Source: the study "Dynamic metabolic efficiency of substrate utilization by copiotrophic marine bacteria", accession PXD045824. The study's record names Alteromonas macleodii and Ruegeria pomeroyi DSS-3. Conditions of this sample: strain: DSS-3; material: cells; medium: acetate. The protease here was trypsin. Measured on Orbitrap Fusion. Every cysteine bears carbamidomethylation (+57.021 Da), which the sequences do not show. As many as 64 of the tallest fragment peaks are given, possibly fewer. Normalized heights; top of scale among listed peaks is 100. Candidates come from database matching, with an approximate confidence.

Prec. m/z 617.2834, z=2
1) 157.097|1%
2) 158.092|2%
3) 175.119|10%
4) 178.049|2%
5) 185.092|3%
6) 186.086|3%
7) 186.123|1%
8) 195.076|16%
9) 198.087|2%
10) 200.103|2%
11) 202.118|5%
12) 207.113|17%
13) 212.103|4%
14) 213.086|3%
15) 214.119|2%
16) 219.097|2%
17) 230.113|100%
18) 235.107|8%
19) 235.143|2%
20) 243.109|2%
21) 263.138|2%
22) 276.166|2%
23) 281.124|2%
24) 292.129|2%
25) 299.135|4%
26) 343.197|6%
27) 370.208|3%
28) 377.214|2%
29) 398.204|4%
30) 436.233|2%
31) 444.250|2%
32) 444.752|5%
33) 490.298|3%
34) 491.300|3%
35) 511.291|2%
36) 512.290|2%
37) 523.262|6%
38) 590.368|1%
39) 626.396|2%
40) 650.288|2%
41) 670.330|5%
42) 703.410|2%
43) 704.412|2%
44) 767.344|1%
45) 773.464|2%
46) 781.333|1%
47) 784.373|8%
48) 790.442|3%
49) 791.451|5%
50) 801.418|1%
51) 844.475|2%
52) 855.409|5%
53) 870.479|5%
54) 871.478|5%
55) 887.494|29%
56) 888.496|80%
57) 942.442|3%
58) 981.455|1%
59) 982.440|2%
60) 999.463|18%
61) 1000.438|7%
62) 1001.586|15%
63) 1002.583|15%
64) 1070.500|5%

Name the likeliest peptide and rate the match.
#1 YAGSANFSNFR (0.99)

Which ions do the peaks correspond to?
ion	m/z
y(1)+	175.119
y(3)+	436.233
y(4)+	523.262
y(5)+	670.330
y(6)+	784.373
y(7)+	855.409
y(8)+	942.442
y(9)+	999.463
y(10)+	1070.500
b(2)+	235.107
b(3)+	292.129
y(1)-NH3+	158.092
y(6)-NH3+	767.344
y(9)-H2O+	981.455
y(9)-NH3+	982.440
a(2)+	207.113

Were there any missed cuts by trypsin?
None.

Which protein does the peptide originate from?
Lipoprotein (SPO1274, Q5LTY6, Ruegeria pomeroyi), residues 104 to 114.